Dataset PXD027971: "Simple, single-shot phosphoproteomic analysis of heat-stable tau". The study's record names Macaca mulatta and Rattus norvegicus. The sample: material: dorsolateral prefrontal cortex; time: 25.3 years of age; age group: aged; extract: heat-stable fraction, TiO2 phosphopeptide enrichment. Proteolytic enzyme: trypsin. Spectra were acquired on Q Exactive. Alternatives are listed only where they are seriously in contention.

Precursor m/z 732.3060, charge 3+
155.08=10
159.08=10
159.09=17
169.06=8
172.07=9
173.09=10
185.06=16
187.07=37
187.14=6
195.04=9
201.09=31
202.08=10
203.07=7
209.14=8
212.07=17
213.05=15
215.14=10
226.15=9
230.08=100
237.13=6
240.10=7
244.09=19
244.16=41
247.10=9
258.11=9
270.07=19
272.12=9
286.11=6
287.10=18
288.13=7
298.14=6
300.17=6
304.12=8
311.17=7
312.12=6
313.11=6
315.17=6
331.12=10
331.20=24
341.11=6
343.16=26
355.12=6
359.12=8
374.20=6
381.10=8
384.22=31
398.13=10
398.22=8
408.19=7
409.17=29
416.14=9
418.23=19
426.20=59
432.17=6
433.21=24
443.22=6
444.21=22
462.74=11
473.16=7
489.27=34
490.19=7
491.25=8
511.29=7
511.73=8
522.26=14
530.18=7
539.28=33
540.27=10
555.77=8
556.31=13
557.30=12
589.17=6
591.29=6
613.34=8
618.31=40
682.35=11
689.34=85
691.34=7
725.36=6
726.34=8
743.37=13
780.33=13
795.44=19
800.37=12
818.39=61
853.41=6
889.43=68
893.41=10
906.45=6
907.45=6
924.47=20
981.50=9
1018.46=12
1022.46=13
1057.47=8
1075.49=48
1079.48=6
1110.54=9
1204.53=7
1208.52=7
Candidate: SSKAS[+79.9663]LGS[+79.9663]LEGEAEAEASSPK (prob. 75%) / S[+79.9663]SKASLGS[+79.9663]LEGEAEAEASSPK (prob. 10%)
The peaks do not settle the modification site.
Protein: AHNAK nucleoprotein (AHNAK, A0A5F7ZZ82)
Residues: 5767-5787
Fragment annotation, assuming the first: 244.16 y(2)+ | 331.20 y(3)+ | 418.23 y(4)+ | 489.27 y(5)+ | 618.31 y(6)+ | 689.34 y(7)+ | 818.39 y(8)+ | 889.43 y(9)+ | 1018.46 y(10)+ | 1075.49 y(11)+ | 1204.53 y(12)+ | 374.20 b(4)+ | 226.15 y(2)-H2O+ | 800.37 y(8)-H2O+ | 1057.47 y(11)-H2O+ | 443.22 b(5)-H3PO4+ | 556.31 b(6)-H3PO4+ | 613.34 b(7)-H3PO4+ | 780.33 b(8)-H3PO4+ | 893.41 b(9)-H3PO4+ | 1022.46 b(10)-H3PO4+ | 511.73 b(10)-H3PO4++ | 1079.48 b(11)-H3PO4+ | 1208.52 b(12)-H3PO4+ | 240.10 internal-GEA-H2O | 258.11 internal-GEA | 272.12 internal-AEA | 343.16 internal-ASSP